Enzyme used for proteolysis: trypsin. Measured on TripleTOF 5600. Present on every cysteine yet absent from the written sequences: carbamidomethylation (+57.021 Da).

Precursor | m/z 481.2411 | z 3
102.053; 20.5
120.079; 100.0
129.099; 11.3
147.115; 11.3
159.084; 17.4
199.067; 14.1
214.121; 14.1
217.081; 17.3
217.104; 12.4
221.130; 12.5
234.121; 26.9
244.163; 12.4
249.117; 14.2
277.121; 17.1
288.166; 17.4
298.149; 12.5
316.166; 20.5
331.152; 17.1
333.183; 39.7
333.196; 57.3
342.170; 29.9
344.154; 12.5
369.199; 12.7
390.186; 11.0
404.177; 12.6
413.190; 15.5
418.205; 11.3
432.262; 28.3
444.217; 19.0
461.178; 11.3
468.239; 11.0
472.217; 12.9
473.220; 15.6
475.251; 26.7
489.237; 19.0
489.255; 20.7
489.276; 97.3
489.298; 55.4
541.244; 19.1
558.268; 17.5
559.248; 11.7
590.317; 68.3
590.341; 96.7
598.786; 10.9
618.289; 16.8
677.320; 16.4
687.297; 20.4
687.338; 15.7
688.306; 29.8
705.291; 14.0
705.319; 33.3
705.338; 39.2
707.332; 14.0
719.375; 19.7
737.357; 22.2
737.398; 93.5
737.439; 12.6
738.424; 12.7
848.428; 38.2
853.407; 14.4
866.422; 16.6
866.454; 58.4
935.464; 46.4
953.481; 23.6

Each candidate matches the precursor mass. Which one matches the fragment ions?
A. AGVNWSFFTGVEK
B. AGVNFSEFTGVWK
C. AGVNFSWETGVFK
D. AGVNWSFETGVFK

Candidate B.

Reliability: 99%
Ions assigned: 120.079: immonium F | 147.115: y1 | 214.121: int VN | 217.081: int SE | 277.121: int EF | 316.166: y2-NH3 | 333.196: y2 | 369.199: y6²⁺ | 432.262: y3 | 468.239: y8-H2O²⁺ | 472.217: b5-NH3 | 489.237: b5 | 489.276: y4 | 558.268: b6-H2O | 559.248: b6-NH3 | 590.341: y5 | 598.786: y10-H2O²⁺ | 677.320: y12-NH3²⁺ | 687.297: b7-H2O | 688.306: b7-NH3 | 705.319: b7 | 719.375: y6-H2O | 737.398: y6 | 848.428: y7-H2O | 866.454: y7 | 935.464: y8-H2O | 953.481: y8